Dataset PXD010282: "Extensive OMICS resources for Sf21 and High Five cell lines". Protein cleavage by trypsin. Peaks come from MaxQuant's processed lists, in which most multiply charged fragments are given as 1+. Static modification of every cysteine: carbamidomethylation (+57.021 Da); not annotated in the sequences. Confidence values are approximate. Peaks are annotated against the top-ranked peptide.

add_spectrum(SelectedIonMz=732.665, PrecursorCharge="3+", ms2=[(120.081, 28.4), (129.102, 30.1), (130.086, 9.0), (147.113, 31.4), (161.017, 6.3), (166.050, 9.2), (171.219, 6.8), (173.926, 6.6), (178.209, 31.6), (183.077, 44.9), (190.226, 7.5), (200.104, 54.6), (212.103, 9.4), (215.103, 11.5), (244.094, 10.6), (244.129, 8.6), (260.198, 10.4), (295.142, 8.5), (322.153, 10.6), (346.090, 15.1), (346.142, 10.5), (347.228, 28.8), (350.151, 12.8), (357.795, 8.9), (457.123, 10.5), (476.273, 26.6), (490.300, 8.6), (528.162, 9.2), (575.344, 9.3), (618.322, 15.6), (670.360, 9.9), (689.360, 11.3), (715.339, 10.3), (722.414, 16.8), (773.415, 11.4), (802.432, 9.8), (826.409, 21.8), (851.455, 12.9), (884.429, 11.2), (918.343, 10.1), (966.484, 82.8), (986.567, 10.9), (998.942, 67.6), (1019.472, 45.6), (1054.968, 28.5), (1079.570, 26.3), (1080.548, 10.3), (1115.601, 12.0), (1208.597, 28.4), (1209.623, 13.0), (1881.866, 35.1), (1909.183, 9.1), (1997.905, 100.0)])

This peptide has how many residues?
19 residues.

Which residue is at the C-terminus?
The residue is lysine (K).

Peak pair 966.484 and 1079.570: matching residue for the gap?
With a residue mass of 113.084, leucine or isoleucine (L/I) matches the gap of 113.086.

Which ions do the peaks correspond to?
147.11 [y1 +K], 260.20 [y2 +L], 347.23 [y3 +S], 476.27 [y4 +E], 575.34 [y5 +V], 722.41 [y6 +F], 851.46 [y7 +E], 966.48 [y8 +D], 1079.57 [y9 +I], 1208.60 [y10 +E], 826.41 [y14++], 1881.87 [y16 +DD], 998.94 [y17++ +D], 200.10 [b2 +AQ], 129.10 [y1-H2O], 130.09 [y1-NH3], 183.08 [b2-NH3], 528.16 [b5-NH3], 244.09 [int(QD)], 244.13 [int(DK)], 346.09 [int(DDD)], 120.08 [imm F]

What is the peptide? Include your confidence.
AQDDDAEDKEIDEFVESLK [very strong, 99%]